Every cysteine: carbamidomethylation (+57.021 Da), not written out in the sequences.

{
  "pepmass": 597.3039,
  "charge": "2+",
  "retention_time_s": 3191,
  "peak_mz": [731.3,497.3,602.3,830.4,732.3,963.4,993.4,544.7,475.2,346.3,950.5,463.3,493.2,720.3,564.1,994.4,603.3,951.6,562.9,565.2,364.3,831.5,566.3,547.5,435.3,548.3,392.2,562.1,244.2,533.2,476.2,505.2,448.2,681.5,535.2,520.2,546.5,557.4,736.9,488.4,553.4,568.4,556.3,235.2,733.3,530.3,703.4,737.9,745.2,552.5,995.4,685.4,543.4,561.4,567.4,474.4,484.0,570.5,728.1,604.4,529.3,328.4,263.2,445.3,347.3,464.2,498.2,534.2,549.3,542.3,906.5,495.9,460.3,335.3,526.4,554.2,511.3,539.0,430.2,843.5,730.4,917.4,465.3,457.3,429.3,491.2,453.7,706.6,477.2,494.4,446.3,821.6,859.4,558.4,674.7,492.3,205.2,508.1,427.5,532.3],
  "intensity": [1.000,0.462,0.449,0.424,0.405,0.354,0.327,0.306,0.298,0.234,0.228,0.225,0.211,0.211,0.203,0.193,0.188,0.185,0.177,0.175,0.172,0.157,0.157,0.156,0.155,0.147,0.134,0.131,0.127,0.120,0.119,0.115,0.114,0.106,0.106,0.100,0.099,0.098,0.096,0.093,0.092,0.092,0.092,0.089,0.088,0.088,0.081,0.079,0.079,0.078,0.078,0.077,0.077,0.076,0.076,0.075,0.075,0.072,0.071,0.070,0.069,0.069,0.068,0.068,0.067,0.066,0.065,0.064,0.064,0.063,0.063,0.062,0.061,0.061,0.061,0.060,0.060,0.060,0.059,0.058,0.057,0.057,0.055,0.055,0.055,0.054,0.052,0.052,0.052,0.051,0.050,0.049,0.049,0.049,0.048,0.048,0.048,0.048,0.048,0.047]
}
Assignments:
y3 448.2
y4 505.2
y5 602.3
y6 731.3
y7 830.4
y8 993.4
y8 2+ 497.3
b3 364.3
b4 463.3
b8 859.4
y3-H2O 430.2
b4-H2O 445.3
a4 435.3
b4 isotope 464.2
y5 isotope 603.3
y6 isotope 732.3
y7 isotope 831.5
y8 isotope 994.4
Top hit: VTYVEPGLCR
Estimated probability: 99%
Calculated mass: 1192.5910 Da; Precursor mass error: +1.8 ppm; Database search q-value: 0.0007; Neutral mass: 1192.593 Da; Stretches of unproven order: V1-T2, C9-R10

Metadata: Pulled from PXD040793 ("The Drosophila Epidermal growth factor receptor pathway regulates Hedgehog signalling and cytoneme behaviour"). The biological source of the sample is Drosophila melanogaster. Recorded for this sample: material: whole larvae; genotype: act-Gal4, Gal80ts > UAS-Ihog-RFP; treatment: RFP-Trap pull-down of Ihog-RFP; time: 18 h transgene expression; extract: RFP-Trap immunoprecipitate. The sample was digested using trypsin. Spectra were recorded on LTQ Orbitrap Velos using CID fragmentation. Fragment m/z values are accurate only to about 0.5.